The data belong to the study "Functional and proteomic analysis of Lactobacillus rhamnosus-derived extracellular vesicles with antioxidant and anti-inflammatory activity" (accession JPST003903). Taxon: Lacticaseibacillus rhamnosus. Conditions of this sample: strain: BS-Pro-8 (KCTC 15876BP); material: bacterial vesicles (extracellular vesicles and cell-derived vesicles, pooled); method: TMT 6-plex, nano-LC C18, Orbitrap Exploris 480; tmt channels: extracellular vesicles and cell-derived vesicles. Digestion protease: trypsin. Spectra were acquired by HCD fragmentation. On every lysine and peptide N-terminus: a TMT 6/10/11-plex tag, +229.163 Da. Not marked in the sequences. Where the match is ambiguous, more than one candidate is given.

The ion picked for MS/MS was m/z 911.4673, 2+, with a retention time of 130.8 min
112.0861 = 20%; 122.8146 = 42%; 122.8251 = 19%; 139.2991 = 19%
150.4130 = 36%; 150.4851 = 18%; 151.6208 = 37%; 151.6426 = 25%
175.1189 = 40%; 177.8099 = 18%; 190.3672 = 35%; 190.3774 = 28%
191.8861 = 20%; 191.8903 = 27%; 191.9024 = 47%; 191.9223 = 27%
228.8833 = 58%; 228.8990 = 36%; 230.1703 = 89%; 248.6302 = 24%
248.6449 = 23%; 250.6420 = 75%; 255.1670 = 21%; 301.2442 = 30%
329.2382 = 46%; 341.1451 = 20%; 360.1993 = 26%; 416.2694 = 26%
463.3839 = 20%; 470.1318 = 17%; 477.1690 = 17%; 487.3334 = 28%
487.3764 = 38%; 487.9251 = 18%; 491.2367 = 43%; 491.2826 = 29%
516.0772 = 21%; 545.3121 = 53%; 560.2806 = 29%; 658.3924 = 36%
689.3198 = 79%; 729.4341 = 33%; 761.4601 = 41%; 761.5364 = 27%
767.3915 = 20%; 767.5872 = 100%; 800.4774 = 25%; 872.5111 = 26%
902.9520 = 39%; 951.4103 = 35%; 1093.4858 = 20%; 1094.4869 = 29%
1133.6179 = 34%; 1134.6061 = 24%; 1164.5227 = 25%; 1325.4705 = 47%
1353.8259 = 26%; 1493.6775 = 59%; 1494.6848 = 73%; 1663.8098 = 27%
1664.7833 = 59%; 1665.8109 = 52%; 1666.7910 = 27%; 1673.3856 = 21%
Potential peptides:
  VSELAAAFDEAEANR, 99%
PTMs: only the fixed ones | Elemental formula: C75[13C]4H125N20[15N]O28 | Monoisotopic mass: 1820.9107 Da | Mass error: +5.1 ppm | Explained intensity: 37% | Bonds covered: 11 of 14 | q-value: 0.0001 | Protein match: Pyruvate oxidase (spxB, A0AAP8LVU2) | Taxon: Lacticaseibacillus rhamnosus
Ion assignments:
112.0861 = 20% <imm(R-NH3)>; 122.8146 = 42% <?>; 122.8251 = 19% <?>; 139.2991 = 19% <?>
150.4130 = 36% <?>; 150.4851 = 18% <?>; 151.6208 = 37% <?>; 151.6426 = 25% <?>
175.1189 = 40% <y1>; 177.8099 = 18% <?>; 190.3672 = 35% <?>; 190.3774 = 28% <?>
191.8861 = 20% <?>; 191.8903 = 27% <?>; 191.9024 = 47% <?>; 191.9223 = 27% <?>
228.8833 = 58% <?>; 228.8990 = 36% <?>; 230.1703 = 89% <whole tag>; 248.6302 = 24% <?>
248.6449 = 23% <?>; 250.6420 = 75% <?>; 255.1670 = 21% <?>; 301.2442 = 30% <a1>
329.2382 = 46% <b1>; 341.1451 = 20% <?>; 360.1993 = 26% <y3>; 416.2694 = 26% <b2>
463.3839 = 20% <?>; 470.1318 = 17% <?>; 477.1690 = 17% <?>; 487.3334 = 28% <?>
487.3764 = 38% <?>; 487.9251 = 18% <?>; 491.2367 = 43% <?>; 491.2826 = 29% <?>
516.0772 = 21% <?>; 545.3121 = 53% <b3>; 560.2806 = 29% <y5>; 658.3924 = 36% <b4>
689.3198 = 79% <y6>; 729.4341 = 33% <b5>; 761.4601 = 41% <?>; 761.5364 = 27% <?>
767.3915 = 20% <?>; 767.5872 = 100% <?>; 800.4774 = 25% <b6>; 872.5111 = 26% <?>
902.9520 = 39% <precursor-NH3²⁺>; 951.4103 = 35% <y8>; 1093.4858 = 20% <y10>; 1094.4869 = 29% <?>
1133.6179 = 34% <b9>; 1134.6061 = 24% <?>; 1164.5227 = 25% <y11>; 1325.4705 = 47% <?>
1353.8259 = 26% <?>; 1493.6775 = 59% <y14>; 1494.6848 = 73% <y14 M+1>; 1663.8098 = 27% <?>
1664.7833 = 59% <?>; 1665.8109 = 52% <?>; 1666.7910 = 27% <?>; 1673.3856 = 21% <?>